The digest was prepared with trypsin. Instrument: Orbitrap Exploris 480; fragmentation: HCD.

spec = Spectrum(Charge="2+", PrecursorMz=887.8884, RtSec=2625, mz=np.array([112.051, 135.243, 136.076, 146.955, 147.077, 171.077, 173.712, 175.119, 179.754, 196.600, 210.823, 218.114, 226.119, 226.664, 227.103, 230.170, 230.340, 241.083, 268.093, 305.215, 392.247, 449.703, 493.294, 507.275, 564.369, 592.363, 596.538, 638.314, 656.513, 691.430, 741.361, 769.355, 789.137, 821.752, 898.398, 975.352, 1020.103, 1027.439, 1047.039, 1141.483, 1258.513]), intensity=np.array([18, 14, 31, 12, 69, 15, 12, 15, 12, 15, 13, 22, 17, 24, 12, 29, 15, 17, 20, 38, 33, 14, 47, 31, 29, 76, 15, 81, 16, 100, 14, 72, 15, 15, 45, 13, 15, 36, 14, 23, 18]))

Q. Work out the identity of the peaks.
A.
147.077  y1
218.114  y2
305.215  cleaved tag
392.247  b1
507.275  b2
638.314  b3
741.361  a4
769.355  b4
898.398  b5
1027.439  b6
1141.483  b7

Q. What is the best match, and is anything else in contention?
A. [TMTpro]-SDMMEENIDTSAQ (prob. 0.99)

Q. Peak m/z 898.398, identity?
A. Assignment for m/z 898.398: b5, i.e. the first 5 residues (SDMME), charge 1+.

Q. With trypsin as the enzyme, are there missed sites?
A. Zero missed sites.

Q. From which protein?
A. High mobility group nucleosome-binding domain-containing protein 5 (HMGN5, P82970), residues 49 to 61.